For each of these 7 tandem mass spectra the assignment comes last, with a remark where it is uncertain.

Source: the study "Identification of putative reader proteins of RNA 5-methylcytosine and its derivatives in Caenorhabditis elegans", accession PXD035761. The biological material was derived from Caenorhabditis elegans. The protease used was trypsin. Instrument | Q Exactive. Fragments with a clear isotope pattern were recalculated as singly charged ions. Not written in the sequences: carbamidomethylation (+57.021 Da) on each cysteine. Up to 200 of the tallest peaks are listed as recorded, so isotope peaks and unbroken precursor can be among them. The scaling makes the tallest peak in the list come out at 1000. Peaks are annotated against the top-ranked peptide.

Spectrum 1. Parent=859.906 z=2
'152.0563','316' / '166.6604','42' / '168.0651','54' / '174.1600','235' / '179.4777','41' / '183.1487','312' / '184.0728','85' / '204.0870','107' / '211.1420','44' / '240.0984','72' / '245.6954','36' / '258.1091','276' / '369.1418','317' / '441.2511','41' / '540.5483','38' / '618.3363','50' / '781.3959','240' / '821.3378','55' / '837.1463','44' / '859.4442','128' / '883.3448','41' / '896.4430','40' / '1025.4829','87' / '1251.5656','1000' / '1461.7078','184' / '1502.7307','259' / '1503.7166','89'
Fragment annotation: 618.3363 y5, 781.3959 y6, 1025.4829 y8, 1251.5656 y10, 1461.7078 y12, 258.1091 b2, 240.0984 b2-H2O
Top candidate: EQPLPEEN(deam)YWVSAR
How sure: high
Calculated mass: 1717.7948 Da
Explained intensity: 45%
Protein match: Valine--tRNA ligase (glp-4, Q9U1Q4)
Residues whose order the peaks leave open: E1-Q2, P3-L4, P5-E6, E7-N8, W10-R14

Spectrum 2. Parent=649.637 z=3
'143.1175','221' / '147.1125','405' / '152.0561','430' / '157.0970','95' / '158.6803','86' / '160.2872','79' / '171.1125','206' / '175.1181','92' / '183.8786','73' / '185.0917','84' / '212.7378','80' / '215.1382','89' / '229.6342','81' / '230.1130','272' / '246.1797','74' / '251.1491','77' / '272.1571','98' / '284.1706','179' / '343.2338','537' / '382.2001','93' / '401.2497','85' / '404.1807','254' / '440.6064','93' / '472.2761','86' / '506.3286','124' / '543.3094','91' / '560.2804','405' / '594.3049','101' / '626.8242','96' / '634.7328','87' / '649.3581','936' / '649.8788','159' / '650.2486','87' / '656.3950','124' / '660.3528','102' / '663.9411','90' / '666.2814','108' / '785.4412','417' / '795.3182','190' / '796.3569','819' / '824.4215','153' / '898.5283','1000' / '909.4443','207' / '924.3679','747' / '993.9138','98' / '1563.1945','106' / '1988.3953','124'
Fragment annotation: 147.1125 y1, 284.1706 y2, 594.3049 y4, 796.3569 y6, 909.4443 y7, 251.1491 b2, 666.2814 b6, 795.3182 b7, 924.3679 b8
Top candidate: IHNDADEELLSDFYHK isolated at M+1
How sure: very high
Calculated mass: 1944.8854 Da
Explained intensity: 28%
Protein match: RING-type E3 ubiquitin transferase BRCA1 (brc-1, A0A679L8N4)
Residues whose order the peaks leave open: I1-H2, N3-D6, S11-D12, F13-Y14

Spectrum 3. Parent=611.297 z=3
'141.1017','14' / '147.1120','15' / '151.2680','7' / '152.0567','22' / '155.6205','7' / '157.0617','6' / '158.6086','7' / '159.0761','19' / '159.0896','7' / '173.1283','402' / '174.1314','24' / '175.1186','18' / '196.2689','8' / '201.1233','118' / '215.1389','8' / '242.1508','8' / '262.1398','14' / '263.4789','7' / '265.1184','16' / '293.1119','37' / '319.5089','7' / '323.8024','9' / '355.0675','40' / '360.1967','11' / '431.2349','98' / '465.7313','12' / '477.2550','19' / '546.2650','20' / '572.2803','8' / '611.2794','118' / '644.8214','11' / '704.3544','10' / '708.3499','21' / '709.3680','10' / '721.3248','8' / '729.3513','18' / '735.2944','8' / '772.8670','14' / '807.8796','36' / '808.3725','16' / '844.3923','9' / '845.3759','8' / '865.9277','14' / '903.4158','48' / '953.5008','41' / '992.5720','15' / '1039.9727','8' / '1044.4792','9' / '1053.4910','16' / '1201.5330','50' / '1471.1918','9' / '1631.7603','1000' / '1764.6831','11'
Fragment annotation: 175.1186 y1, 360.1967 y3, 431.2349 y4, 546.2650 y5, 903.4158 y8, 708.3499 y12 2+, 772.8670 y13 2+, 1631.7603 y14, 201.1233 b2, 265.1184 y5-NH3 2+, 173.1283 a2, 242.1508 int QL, 174.1314 a2 iso1
Top candidate: TVSEQLRN(deam)DLEDAANR
How sure: moderate
Alternative assignments: TVSEQ(deam)LRNDLEDAANR [very low]
Positional isomers that this scan does not fully resolve.
Protein match: transketolase (tkt-1, O17759)

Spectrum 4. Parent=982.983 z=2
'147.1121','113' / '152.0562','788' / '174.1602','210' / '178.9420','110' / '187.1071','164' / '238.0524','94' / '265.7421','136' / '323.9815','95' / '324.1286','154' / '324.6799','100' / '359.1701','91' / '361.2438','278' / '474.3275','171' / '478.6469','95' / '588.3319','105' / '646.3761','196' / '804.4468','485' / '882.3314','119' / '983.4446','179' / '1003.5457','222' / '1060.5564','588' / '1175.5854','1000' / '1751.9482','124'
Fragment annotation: 147.1121 y1, 361.2438 y3, 474.3275 y4, 646.3761 y6, 804.4468 y8, 1003.5457 y11, 1060.5564 y12, 1175.5854 y13, 187.1071 b2
Top candidate: VSVNFNEN(deam)GGAAGTGDITLK
How sure: high
Calculated mass: 1963.9487 Da
Explained intensity: 57%
Protein match: Chromatin target of PRMT1 protein C-terminal domain-containing protein (aly-2, O62183)
Residues whose order the peaks leave open: V1-S2, V3-E7, G10-A12, G13-T14, G15-D16, T18-L19

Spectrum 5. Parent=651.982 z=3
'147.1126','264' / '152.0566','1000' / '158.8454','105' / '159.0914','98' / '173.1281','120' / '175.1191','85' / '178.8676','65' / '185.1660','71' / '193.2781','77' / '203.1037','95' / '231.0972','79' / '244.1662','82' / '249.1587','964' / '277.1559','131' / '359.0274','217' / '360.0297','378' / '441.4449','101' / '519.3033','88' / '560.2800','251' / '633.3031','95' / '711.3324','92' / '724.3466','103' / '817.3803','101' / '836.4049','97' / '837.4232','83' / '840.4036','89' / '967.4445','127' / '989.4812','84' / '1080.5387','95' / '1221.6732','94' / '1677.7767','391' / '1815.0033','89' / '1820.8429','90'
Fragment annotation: 147.1126 y1, 519.3033 y4, 836.4049 y7, 967.4445 y8, 1080.5387 y9, 724.3466 y12 2+, 1677.7767 y14, 277.1559 b2, 249.1587 a2
Top candidate: YLTEETHLMTTN(deam)CVLK
How sure: high
Calculated mass: 1952.9224 Da
Explained intensity: 38%
Protein match: rRNA-processing protein UTP23 homolog (C34E10.10, Q95QS4)
Residues whose order the peaks leave open: Y1-L2, T3-E4, E5-H7, T10-N12, C13-L15

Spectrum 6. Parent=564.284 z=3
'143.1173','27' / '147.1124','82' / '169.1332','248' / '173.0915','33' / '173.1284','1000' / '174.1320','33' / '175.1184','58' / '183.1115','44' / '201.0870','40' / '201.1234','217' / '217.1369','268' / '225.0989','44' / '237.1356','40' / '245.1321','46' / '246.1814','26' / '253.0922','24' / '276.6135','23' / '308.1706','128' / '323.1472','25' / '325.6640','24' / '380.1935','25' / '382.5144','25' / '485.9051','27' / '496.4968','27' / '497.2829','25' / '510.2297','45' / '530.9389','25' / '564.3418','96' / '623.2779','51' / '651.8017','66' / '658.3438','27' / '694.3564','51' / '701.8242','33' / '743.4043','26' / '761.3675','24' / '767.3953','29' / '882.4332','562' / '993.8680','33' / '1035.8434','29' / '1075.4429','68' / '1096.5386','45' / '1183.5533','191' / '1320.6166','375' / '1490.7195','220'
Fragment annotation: 147.1124 y1, 246.1814 y2, 767.3953 y7, 882.4332 y8, 1183.5533 y11, 1320.6166 y12, 1490.7195 y14, 201.1234 b2, 651.8017 y12-H2O 2+, 183.1115 b2-H2O, 173.1284 a2, 225.0989 int HS, 237.1356 int VH, 308.1706 int AVH, 174.1320 a2 iso1
Top candidate: TVAVHSDVDSN(-nh3)SLHVK
How sure: moderate

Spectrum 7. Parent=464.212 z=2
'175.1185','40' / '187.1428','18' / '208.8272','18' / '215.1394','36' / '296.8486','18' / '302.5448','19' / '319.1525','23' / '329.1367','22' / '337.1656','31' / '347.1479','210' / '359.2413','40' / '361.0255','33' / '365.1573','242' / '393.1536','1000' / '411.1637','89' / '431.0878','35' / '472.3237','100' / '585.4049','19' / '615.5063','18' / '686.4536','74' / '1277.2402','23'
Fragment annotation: nothing assigned
Top candidate: none found